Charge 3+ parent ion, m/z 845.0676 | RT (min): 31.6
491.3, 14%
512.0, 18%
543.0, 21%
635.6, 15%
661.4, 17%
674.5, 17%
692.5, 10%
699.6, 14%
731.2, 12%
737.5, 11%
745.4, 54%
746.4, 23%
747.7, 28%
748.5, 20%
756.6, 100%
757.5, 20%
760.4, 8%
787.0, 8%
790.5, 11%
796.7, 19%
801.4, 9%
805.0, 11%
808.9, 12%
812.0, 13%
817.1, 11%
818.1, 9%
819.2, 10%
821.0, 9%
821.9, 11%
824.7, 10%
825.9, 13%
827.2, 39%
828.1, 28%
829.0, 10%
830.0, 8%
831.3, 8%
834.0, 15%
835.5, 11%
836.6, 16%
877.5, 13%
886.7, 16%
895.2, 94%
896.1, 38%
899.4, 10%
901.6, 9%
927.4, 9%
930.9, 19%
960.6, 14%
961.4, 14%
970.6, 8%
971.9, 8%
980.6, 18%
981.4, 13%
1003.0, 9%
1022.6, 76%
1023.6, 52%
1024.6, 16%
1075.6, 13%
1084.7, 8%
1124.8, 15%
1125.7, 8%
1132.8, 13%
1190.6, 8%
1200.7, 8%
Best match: REPGYAAPGAGNQNQPGMYSVSGPK
Conf.: very strong
Modified residues: none | Chemical formula: C108H165N33O36S | Calculated monoisotopic mass: 2532.1816 Da | Matched intensity: 43% | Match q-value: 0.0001 | Measured neutral mass: 2532.181 Da
Peaks accounted for: b13²⁺ 635.6; b6 674.5; b14²⁺ 692.5; y7 737.5; b7 745.4; b7 13C 746.4; b15²⁺ 756.6; b16²⁺ 805.0; y18²⁺ 895.2; b9 or b18²⁺ 899.4; b10 970.6; b19²⁺ 980.6; y10 1022.6; y10 13C 1023.6; y23²⁺ 1124.8

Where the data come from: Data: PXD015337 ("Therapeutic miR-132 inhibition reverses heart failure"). Sample: Rattus norvegicus. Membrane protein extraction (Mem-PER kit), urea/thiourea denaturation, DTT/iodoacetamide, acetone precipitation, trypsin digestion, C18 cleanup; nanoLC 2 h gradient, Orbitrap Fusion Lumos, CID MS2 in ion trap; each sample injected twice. Sample details: material: neonatal rat cardiomyocytes, membrane protein fraction. Protein digestion was performed with trypsin. Instrument for these spectra: Orbitrap Fusion Lumos. The fragment scans are low resolution (about ±0.5 m/z).